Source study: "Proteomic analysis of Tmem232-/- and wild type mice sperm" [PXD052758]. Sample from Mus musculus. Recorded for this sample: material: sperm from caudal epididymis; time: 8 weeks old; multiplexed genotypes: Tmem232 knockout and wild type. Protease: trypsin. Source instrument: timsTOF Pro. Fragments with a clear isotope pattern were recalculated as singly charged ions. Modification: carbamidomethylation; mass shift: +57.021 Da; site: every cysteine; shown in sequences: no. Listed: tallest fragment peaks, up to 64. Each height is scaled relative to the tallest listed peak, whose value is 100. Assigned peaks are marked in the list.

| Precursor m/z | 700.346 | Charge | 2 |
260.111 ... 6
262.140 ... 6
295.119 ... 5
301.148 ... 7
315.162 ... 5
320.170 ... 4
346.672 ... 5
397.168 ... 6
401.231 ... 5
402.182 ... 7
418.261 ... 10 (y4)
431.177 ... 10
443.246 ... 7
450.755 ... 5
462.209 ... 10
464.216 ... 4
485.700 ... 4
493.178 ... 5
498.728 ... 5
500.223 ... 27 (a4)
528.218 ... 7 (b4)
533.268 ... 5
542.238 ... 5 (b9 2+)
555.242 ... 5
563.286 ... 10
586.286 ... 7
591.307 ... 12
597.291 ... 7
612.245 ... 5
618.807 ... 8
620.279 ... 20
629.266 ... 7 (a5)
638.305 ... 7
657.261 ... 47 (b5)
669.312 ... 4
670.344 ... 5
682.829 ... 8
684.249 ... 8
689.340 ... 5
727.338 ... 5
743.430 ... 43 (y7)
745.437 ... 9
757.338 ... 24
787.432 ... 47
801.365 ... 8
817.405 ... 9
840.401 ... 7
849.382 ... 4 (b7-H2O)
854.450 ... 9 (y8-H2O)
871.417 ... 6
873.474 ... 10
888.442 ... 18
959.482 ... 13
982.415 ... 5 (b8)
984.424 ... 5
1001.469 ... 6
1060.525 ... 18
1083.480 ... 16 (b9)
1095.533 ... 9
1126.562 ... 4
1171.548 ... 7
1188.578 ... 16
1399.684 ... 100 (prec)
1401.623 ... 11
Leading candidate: FQDHEPIDTVAK
Est. probability: 90%
Modified residues: none; Elemental formula: C62H94N16O21; Theoretical neutral mass: 1398.6779 Da; Share of listed intensity explained: 38%; Observed mass: 1398.677 Da; Stretches of unproven order: F1-H4, P6-D8, V10-K12